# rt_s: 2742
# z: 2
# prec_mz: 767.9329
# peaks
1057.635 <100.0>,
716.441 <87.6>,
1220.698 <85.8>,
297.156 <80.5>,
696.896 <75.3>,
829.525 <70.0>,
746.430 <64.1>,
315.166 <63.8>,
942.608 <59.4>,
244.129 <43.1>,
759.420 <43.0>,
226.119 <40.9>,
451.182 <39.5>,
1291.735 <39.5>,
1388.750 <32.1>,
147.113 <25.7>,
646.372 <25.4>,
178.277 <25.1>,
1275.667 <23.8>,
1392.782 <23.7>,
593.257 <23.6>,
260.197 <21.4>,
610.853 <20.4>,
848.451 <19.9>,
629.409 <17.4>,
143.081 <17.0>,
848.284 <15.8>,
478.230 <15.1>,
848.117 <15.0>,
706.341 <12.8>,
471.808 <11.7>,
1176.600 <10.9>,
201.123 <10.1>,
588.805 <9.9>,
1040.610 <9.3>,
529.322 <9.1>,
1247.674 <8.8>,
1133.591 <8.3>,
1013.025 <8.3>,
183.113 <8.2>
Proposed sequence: (carb)-VTAYDLLSNRVIK
Match probability: 90%
Competing matches: n/a
PTMs: carbamylation on the N-terminus; Error: -0.2 ppm; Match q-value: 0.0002; Source protein: PMS1 protein homolog 1 (PMS1, P54277); Taxon: Homo sapiens
Explained peaks: y(1) (147.11); y(2) (260.20); y(5) (629.41); y(6) (716.44); y(7) (829.53); y(8) (942.61); y(8)++ (471.81); y(9) (1057.64); y(9)++ (529.32); y(10) (1220.70); y(10)++ (610.85); y(11) (1291.74); y(11)++ (646.37); y(12) (1392.78); y(12)++ (696.90); b(1) (143.08); b(2) (244.13); b(3) (315.17); b(4) (478.23); b(5) (593.26); b(6) (706.34); b(10) (1176.60); b(10)++ (588.81); b(11) (1275.67); b(12) (1388.75); y(9)-NH3 (1040.61); b(2)-H2O (226.12); b(3)-H2O (297.16); a(11) (1247.67); precursor-NH3++ (759.42); int LS-H2O (183.11); int LS (201.12); int TAYD (451.18)

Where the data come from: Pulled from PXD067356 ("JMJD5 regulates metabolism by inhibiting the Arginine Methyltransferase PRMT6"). The study covers Homo sapiens and Mus musculus. Sample details: genotype: JMJD5 wild type. enzyme=trypsin. The fragmentation method was HCD, and the measurements were made on Orbitrap Fusion Lumos.